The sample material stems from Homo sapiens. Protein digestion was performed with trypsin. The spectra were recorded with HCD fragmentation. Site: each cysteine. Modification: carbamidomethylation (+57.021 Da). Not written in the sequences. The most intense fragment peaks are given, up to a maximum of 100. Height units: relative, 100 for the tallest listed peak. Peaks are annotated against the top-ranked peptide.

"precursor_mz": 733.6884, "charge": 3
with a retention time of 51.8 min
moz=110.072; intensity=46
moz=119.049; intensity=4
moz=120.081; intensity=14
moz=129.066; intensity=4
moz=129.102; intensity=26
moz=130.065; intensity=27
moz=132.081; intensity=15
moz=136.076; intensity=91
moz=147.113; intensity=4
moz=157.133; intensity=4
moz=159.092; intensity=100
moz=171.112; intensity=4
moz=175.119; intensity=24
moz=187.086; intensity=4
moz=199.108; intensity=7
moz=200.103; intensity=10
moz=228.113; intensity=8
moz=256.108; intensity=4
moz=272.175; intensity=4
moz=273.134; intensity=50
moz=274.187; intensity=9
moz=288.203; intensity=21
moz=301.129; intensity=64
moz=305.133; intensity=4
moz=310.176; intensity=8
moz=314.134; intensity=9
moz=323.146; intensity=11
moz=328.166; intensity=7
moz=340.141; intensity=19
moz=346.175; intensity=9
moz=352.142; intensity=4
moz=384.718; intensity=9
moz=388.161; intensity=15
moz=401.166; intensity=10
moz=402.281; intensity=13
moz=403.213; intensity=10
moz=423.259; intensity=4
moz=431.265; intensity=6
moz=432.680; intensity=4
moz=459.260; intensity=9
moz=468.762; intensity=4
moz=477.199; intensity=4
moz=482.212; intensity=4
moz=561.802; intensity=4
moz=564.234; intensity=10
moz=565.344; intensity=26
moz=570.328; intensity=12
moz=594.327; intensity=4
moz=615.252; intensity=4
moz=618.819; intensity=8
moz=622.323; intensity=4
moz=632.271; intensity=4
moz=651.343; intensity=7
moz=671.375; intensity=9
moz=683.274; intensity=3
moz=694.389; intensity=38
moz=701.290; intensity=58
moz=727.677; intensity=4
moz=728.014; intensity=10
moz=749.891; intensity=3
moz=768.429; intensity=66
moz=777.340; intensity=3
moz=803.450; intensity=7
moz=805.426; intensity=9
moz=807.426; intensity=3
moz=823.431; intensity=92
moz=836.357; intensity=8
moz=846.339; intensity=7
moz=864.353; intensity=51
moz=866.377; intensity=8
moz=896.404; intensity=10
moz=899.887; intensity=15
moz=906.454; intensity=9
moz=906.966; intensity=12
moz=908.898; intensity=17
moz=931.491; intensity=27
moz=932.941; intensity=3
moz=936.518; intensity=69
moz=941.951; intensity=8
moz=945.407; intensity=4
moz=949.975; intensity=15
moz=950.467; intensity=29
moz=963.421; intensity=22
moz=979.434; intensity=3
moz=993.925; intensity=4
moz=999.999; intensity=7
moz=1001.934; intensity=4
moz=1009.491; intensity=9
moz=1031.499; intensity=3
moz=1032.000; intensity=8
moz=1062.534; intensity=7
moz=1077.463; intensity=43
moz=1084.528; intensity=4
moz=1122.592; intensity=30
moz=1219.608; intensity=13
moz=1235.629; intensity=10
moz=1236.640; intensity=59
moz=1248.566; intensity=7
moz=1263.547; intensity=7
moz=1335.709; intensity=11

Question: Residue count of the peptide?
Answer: A total of 17 residues.

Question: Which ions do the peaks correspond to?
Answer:
110.072 Imm-H
136.076 Imm-Y
159.092 Imm-W
171.112 int. PT-CO
175.119 y1
199.108 int. PT
273.134 a2
274.187 y2
301.129 b2
314.134 int. PTD
388.161 b3
401.166 int. SPTD
402.281 y3
403.213 y6-H2O++
432.680 b7++
468.762 y7++
477.199 int. PTDY
482.212 b8++
561.802 y8++
565.344 y4
618.819 y9++
632.271 b10++
683.274 b6-H2O
694.389 y5
701.290 b6
727.677 parent-H2O+++
728.014 parent-NH3+++
749.891 y11++
805.426 y6-H2O
823.431 y6
836.357 a7
846.339 b7-H2O
864.353 b7
906.454 y14++
936.518 y7
945.407 b8-H2O
949.975 y15++
963.421 b8
1031.499 y16++
1032.000 y16++ isotope
1077.463 b9
1122.592 y8
1219.608 y9-NH3
1236.640 y9
1263.547 b10
1335.709 y10

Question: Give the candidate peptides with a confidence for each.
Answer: HYSPTDYVNWLEEYKVR
Confidence: almost certain, 99%